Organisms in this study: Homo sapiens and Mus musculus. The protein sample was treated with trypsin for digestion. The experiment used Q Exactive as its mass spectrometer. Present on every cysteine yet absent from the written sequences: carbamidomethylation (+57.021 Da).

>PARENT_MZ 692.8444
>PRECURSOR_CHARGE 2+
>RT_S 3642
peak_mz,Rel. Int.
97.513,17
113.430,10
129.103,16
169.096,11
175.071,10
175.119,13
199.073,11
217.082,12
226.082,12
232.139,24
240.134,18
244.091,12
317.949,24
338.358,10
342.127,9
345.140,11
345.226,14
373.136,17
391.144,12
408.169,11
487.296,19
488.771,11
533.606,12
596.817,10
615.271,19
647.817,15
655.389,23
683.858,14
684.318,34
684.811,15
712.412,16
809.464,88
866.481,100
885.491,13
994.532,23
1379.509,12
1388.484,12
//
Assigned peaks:
m/z 175.119: y1
m/z 232.139: y2
m/z 345.226: y3
m/z 487.296: y5
m/z 655.389: y7
m/z 712.412: y8
m/z 809.464: y9
m/z 866.481: y10
m/z 994.532: y11
m/z 175.071: b2
m/z 391.144: b4
m/z 596.817: y13-H2O++
m/z 244.091: b3-H2O
m/z 373.136: b4-H2O
m/z 684.318: parent-NH3++
m/z 169.096: internal PA
m/z 199.073: internal SE-H2O
m/z 217.082: internal SE
m/z 240.134: internal PAA
m/z 345.140: internal SEQ
Sequence: SSSEQGPGPAAALGR
Confidence: 99%
Modified residues: none
Molecular formula: C56H93N19O22
Monoisotopic mass: 1383.6743 Da
Error: -0.0 ppm
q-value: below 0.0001
From protein: DNL-type zinc finger protein (DNLZ, Q5SXM8)
Position in protein: 49-63
Organism: Homo sapiens
Residues the ladder does not order: S3-E4, P9-A10